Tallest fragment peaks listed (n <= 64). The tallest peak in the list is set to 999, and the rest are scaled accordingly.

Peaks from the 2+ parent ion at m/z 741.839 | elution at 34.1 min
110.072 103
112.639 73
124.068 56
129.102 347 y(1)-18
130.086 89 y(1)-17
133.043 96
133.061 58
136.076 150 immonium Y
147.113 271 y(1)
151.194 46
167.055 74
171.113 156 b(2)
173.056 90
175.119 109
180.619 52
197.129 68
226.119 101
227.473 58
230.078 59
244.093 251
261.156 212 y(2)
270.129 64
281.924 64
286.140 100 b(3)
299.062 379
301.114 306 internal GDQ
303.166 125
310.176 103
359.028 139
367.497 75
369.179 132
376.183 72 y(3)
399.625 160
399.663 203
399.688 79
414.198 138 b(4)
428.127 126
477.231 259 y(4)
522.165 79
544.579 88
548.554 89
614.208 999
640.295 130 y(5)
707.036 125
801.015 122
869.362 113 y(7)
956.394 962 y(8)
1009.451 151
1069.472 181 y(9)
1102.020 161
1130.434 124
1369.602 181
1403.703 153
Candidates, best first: {"IGDQLSNDYTDNK": "high, 99%"}
Chemical formula: C61H95N17O26
Monoisotopic mass: 1481.6634 Da
Bonds covered: 10 of 12
Stretches of unproven order: I1-G2, N7-D8

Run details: The sample analysed here came from Schistosoma mansoni. Recorded for this sample: material: esophageal fragment; time: adult, 45 days after mouse infection. The digesting enzyme was trypsin.